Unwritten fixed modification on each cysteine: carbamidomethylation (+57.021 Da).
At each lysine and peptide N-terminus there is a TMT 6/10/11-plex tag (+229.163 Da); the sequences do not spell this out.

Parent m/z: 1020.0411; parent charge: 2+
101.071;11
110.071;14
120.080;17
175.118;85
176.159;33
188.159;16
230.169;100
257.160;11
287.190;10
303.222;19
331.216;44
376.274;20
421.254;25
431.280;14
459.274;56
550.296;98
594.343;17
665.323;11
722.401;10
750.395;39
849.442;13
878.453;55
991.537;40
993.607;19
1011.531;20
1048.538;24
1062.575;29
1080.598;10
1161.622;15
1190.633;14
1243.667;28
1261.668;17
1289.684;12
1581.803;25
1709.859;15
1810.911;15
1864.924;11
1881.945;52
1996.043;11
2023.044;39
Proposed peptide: TQYQQLAQALDEFVR
Estimated confidence: 99%
Elemental formula: C88[13C]4H144N23[15N]O28
Precursor error: -0.5 ppm
Bond coverage: 12 of 14
Species: Nematostella vectensis
Observed mass: 2038.068 Da
Stretches of unproven order: Y3-Q4, F13-V14
Fragment ions:
230.17 intact tag
550.30 y(4)
175.12 y(1)
459.27 b(2)
878.45 b(5)
331.22 b(1)
991.54 b(6)
750.40 b(4)
1062.58 b(7)
1243.67 b(9)-H2O
421.25 y(3)
1048.54 y(9)
1011.53 parent-NH3++
303.22 a(1)
120.08 imm. F
594.34 a(3)
1261.67 b(9)
1161.62 y(10)
431.28 a(2)
1190.63 b(8)
849.44 y(7)
1289.68 y(11)
101.07 imm. Q
257.16 y(2)-NH3
665.32 y(5)
722.40 a(4)

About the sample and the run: organism=Nematostella vectensis. The sample: material: decellularized mesoglea (extracellular matrix). Proteins were subjected to digestion with trypsin. Spectra were acquired on Q Exactive.